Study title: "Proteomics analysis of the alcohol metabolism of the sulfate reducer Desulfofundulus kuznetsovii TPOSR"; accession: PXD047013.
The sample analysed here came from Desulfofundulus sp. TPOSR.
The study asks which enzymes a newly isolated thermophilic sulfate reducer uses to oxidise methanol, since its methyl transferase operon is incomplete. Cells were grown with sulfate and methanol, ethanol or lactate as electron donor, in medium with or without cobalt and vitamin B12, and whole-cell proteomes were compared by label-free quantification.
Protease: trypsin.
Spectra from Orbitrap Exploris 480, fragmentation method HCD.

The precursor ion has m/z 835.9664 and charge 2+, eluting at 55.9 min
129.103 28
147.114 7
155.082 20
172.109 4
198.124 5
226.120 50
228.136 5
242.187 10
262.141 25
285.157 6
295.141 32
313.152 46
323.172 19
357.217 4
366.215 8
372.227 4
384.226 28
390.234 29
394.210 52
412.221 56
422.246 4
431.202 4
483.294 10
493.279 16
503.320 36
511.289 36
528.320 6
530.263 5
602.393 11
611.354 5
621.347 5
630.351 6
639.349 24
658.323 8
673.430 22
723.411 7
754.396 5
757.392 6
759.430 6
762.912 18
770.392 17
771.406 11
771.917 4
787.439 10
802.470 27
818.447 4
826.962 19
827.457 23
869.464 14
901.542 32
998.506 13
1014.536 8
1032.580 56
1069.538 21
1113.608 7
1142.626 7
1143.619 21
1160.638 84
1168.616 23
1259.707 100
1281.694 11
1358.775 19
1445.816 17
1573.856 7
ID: PGASVVQMVEAVLKDK, confident
PTMs: none | Molecular formula: C73H127N19O23S | Calculated monoisotopic mass: 1669.9073 Da | Mass error: +6.6 ppm | Protein: Malate dehydrogenase (mdh, A0A1M6BJ77) | Precursor neutral mass: 1669.918 Da | Cleavage: one end was not made by the enzyme
Ion assignments:
y1 147.114
y2 262.141
y3 390.234
y4 503.320
y5 602.393
y6 673.430
y7 802.470
y8 901.542
y9 1032.580
y10 1160.638
y11 1259.707
y11^2 630.351
y12 1358.775
y13 1445.816
y13^2 723.411
y15 1573.856
y15^2 787.439
b2 155.082
b3 226.120
b4 313.152
b5 412.221
b6 511.289
b7 639.349
b8 770.392
b9 869.464
b10 998.506
b11 1069.538
b12 1168.616
b13 1281.694
b15^2 762.912
y1-H2O 129.103
y3-H2O 372.227
y10-H2O 1142.626
y10-NH3 1143.619
b4-H2O 295.141
b5-H2O 394.210
b6-H2O 493.279
b15-NH3^2 754.396
a3 198.124
a4 285.157
a5 384.226
a6 483.294
a7 611.354
parent-H2O^2 826.962
parent-NH3^2 827.457
int(VQ) 228.136
int(LK) 242.187
int(LKD) 357.217